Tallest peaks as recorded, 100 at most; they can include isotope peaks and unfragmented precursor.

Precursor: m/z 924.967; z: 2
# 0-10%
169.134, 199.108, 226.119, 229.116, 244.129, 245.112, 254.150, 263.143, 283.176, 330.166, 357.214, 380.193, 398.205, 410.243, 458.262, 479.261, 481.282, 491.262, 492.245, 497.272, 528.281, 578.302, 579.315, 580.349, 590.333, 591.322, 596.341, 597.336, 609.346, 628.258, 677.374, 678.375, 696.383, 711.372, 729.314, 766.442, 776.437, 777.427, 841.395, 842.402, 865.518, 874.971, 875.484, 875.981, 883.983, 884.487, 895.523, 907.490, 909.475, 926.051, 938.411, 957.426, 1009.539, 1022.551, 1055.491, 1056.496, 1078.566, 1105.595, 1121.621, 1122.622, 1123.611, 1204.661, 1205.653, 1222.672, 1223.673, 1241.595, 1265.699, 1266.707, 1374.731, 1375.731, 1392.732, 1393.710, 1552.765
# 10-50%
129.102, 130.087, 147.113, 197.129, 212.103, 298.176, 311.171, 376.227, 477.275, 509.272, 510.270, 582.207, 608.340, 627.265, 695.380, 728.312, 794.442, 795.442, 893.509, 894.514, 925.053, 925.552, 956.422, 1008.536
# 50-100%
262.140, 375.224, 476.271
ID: VPTPNVSVVDLTC(triox)TLDK - 85% / PVTPNVSVVDLTC(triox)TLDK - 5%
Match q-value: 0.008; Protein's organism: Ectocarpus siliculosus; Order not shown by the fragments: V1-P2, P4-N5, S7-V8
Ion assignments, taking the likeliest candidate: 129.10 (y(1)-H2O) | 130.09 (y(1)-NH3) | 147.11 (y(1)) | 169.13 (a(2)) | 197.13 (b(2)) | 199.11 (int PT) | 212.10 (int PN) | 229.12 (int DL) | 244.13 (y(2)-H2O) | 245.11 (y(2)-NH3) | 262.14 (y(2)) | 263.14 (y(2) 13C) | 298.18 (b(3)) | 311.17 (int PNV) | 330.17 (int DLT) | 357.21 (y(3)-H2O) | 375.22 (y(3)) | 376.23 (y(3) 13C) | 398.21 (int PNVS) | 458.26 (y(4)-H2O) | 476.27 (y(4)) | 477.28 (y(4) 13C) | 491.26 (b(5)-H2O) | 492.25 (b(5)-NH3) | 497.27 (int PNVSV) | 509.27 (b(5)) | 580.35 (a(6)) | 590.33 (b(6)-H2O) | 596.34 (int PNVSVV) | 608.34 (b(6)) | 609.35 (b(6) 13C) | 627.27 (y(5)) | 728.31 (y(6)) | 729.31 (y(6) 13C) | 766.44 (a(8)) | 776.44 (b(8)-H2O) | 794.44 (b(8)) | 795.44 (b(8) 13C) | 841.40 (y(7)) | 842.40 (y(7) 13C) | 865.52 (a(9)) | 893.51 (b(9)) | 894.51 (b(9) 13C) | 895.52 (b(9) 13C2) | 938.41 (y(8)-H2O) | 956.42 (y(8)) | 957.43 (y(8) 13C) | 1008.54 (b(10)) | 1009.54 (b(10) 13C) | 1055.49 (y(9)) | 1056.50 (y(9) 13C) | 1121.62 (b(11)) | 1122.62 (b(11) 13C) | 1204.66 (b(12)-H2O) | 1222.67 (b(12)) | 1223.67 (b(12) 13C) | 1241.60 (y(11))

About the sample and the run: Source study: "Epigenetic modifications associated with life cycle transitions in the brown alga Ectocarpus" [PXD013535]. Source organism: Ectocarpus siliculosus. The sample: strain: Ec32; material: histones from isolated nuclei; extract: acid-extracted histones, SDS-PAGE gel band, protease digest. The digestion used trypsin. Acquired on Q Exactive HF-X with HCD.